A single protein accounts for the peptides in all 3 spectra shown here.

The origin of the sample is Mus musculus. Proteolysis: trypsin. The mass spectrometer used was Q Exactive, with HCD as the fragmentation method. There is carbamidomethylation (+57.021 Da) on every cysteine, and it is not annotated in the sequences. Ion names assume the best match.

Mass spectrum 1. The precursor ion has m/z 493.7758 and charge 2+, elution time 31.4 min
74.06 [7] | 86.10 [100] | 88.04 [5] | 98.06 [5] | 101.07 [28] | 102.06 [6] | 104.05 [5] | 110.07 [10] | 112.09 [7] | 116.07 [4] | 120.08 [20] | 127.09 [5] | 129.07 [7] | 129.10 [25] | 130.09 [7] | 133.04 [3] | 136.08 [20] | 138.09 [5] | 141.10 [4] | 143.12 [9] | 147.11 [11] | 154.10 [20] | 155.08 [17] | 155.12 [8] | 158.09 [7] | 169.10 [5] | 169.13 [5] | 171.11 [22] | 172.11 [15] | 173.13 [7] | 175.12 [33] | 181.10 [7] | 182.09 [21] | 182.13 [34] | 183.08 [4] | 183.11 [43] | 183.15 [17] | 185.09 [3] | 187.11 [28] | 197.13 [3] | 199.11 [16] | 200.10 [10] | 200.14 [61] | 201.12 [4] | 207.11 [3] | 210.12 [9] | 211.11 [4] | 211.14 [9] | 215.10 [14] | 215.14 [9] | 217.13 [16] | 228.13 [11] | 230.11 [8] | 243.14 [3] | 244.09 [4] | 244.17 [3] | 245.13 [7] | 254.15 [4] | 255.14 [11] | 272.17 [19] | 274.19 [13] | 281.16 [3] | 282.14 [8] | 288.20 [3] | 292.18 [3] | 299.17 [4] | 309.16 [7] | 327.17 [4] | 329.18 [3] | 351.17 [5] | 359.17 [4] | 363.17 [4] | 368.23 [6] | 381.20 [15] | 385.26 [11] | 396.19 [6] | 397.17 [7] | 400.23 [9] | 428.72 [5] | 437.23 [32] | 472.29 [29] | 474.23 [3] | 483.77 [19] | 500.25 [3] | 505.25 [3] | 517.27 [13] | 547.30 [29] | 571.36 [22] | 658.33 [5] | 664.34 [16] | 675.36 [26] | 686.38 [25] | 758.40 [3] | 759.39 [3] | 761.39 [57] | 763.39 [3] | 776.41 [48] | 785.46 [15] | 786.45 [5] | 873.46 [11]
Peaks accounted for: y_1 175.12, y_2 272.17, y_3 400.23, y_4 547.30, y_5 675.36, y_6 776.41, y_7 873.46, y_7(2+) 437.23, b_2 211.14, y_1-NH3 158.09, y_2-NH3 255.14, y_5-NH3 658.33, y_6-H2O 758.40, y_6-NH3 759.39, y_7-NH3(2+) 428.72, a_2 183.15, internal PTQ-H2O 309.16, internal PTQ 327.17, T immonium 74.06, L/I immonium 86.10, Q immonium 101.07, R-NH3 immonium 112.09, F immonium 120.08
Interpretation: LPTQFQPR, probability 99%

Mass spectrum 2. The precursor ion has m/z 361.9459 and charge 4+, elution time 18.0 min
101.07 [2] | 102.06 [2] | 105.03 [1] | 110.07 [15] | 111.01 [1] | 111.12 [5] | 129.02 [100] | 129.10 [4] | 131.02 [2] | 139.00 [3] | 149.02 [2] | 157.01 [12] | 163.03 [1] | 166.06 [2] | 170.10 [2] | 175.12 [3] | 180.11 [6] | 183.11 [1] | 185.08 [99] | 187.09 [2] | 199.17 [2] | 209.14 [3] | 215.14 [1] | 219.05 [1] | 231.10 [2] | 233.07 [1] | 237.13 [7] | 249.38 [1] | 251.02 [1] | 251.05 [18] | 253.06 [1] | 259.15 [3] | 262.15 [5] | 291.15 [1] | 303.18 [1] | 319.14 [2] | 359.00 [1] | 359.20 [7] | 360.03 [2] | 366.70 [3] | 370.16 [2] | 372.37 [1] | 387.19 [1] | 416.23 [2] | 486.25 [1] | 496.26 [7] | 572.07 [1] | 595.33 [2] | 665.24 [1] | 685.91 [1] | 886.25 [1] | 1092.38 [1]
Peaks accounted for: y_1 175.12, y_2 262.15, y_3 359.20, y_3(2+) 180.11, y_4 496.26, y_5 595.33, y_6(2+) 366.70, y_7(2+) 416.23, b_3 387.19, b_4 486.25, b_3-NH3 370.16, Q immonium 101.07, E immonium 102.06, H immonium 110.07
Interpretation: KEEVQVHVHPSR, probability 99%

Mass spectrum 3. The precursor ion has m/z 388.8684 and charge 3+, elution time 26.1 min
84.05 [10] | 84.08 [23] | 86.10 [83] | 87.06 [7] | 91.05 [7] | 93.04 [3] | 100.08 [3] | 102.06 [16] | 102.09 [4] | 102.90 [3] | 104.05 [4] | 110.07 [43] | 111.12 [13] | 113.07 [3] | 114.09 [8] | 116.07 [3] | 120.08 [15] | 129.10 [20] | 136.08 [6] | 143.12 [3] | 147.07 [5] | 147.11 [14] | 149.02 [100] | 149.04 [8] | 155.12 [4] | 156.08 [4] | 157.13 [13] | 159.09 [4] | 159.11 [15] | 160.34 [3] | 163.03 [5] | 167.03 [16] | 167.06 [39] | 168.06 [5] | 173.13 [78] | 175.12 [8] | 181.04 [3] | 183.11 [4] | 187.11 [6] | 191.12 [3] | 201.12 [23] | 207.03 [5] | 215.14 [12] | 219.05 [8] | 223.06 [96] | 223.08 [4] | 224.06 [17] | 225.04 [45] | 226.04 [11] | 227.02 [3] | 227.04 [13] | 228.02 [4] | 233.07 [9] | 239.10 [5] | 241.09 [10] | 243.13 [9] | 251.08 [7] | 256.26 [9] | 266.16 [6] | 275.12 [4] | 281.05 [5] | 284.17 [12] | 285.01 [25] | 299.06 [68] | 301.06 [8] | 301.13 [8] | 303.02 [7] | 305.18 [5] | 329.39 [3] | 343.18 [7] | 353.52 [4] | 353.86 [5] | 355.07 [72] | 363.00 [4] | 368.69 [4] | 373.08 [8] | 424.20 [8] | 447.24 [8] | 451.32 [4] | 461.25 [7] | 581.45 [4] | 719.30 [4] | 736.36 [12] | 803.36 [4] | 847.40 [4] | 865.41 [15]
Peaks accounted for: y_1 147.11, y_2 284.17, y_3 447.24, y_6 736.36, y_6(2+) 368.69, y_7 865.41, b_2 187.11, y_1-H2O 129.10, y_2-H2O 266.16, y_7-H2O 847.40, y_7-H2O(2+) 424.20, a_2 159.11, E-H2O immonium 84.05, K-NH3 immonium 84.08, L/I immonium 86.10, E immonium 102.06, H immonium 110.07, Y immonium 136.08
Interpretation: VSLESTTYHK, probability 99%

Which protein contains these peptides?
Acrosomal protein KIAA1210 (Kiaa1210, E9Q0C6).